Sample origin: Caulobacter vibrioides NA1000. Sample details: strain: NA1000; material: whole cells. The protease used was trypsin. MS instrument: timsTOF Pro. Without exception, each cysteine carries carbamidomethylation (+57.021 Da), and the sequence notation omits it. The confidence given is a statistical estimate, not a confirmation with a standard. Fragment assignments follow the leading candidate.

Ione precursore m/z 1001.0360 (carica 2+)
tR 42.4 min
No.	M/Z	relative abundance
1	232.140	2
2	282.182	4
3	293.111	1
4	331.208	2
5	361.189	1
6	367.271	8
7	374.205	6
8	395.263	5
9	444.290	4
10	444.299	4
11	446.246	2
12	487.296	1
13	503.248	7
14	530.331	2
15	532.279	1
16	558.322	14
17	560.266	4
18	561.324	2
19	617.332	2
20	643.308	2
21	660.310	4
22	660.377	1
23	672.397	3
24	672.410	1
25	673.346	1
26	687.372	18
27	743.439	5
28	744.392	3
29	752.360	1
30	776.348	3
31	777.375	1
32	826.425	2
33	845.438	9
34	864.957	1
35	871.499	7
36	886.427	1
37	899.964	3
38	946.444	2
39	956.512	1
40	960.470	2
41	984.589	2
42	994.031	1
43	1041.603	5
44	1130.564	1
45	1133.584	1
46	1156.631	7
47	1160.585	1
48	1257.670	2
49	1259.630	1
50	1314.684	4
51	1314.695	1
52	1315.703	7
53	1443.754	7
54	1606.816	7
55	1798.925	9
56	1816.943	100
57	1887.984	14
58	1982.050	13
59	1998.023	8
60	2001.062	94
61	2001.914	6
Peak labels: 232.140 is y2 +GR; 331.208 is y3 +V; 444.290 is y4 +L; 672.410 is y6 +ID; 743.439 is y7 +A; 871.499 is y8 +Q; 984.589 is y9 +I; 1041.603 is y10 +G; 1156.631 is y11 +N(deam); 1257.670 is y12 +T; 1314.695 is y13 +G; 1443.754 is y14 +E; 1606.816 is y15 +Y; 1816.943 is y17 +PI; 1887.984 is y18 +A; 282.182 is b3 +IAP; 395.263 is b4 +I; 558.322 is b5 +Y; 687.372 is b6 +E; 744.392 is b7 +G; 845.438 is b8 +T; 960.470 is b9 +N(deam); 1130.564 is b11 +GI; 1798.925 is y17-H2O; 899.964 is y17-H2O++; 367.271 is a4; 530.331 is a5; 2001.062 is precursor; 293.111 is int(YE); 374.205 is int(PIY); 503.248 is int(PIYE)
Hits:
1. IAPIYEGTN(deam)GIQAIDLVGR, very high
PTMs: deamidation on N9; Error: -0.2 ppm; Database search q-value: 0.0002; Protein's organism: Caulobacter vibrioides; Precursor neutral mass: 2000.057 Da; Residues whose order the peaks leave open: I14-D15, G18-R19